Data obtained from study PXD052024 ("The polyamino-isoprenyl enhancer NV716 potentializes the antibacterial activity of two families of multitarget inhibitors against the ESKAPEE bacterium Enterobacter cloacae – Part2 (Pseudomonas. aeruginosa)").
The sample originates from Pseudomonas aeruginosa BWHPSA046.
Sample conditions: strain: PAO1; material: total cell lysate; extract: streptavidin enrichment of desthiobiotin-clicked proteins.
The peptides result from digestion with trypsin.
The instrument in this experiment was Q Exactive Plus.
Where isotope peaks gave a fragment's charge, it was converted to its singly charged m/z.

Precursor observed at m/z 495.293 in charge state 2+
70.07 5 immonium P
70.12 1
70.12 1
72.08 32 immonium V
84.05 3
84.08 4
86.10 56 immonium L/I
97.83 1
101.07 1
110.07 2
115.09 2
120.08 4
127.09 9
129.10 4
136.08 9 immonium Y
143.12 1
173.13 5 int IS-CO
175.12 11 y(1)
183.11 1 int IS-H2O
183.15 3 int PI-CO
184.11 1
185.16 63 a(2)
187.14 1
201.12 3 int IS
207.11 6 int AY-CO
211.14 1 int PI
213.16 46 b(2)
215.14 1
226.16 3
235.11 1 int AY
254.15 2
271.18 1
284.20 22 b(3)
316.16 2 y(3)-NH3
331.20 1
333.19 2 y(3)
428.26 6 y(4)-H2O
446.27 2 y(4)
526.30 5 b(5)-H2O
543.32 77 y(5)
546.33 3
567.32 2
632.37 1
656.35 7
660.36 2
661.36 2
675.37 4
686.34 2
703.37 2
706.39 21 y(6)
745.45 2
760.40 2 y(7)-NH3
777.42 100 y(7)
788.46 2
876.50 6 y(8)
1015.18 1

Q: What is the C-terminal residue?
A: It is arginine (R).

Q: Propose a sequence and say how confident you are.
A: LVAYPISAR (99%)